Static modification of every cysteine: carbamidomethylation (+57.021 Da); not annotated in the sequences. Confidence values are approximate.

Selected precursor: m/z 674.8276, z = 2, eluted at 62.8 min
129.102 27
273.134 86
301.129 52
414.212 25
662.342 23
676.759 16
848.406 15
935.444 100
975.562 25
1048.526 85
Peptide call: NWLSADTKEER
P(correct): 90%
Chemical formula: C57H89N17O21
Calculated mass: 1347.6419 Da
Share of listed intensity explained: 85%
Cleavages seen: 4 of 10
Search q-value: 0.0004
Taxon: Homo sapiens
Observed mass: 1347.641 Da
Residues the ladder does not order: N1-W2, A5-D6, T7-R11
What each peak is: 662.342 y5+ | 848.406 y7+ | 935.444 y8+ | 1048.526 y9+ | 301.129 b2+ | 414.212 b3+ | 273.134 a2+

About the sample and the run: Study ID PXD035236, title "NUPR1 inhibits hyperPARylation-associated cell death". Biological source: Homo sapiens. Conditions of this sample: strain: MiaPaCa-2; material: cell lysate immunoprecipitate; genotype: Flag-NUPR1 overexpression; treatment: glucose starvation; time: 24 h; extract: anti-Flag immunoprecipitation. Digestion of the proteins employed trypsin. Mass spectrometer: Q Exactive Plus. Fragmentation method: HCD.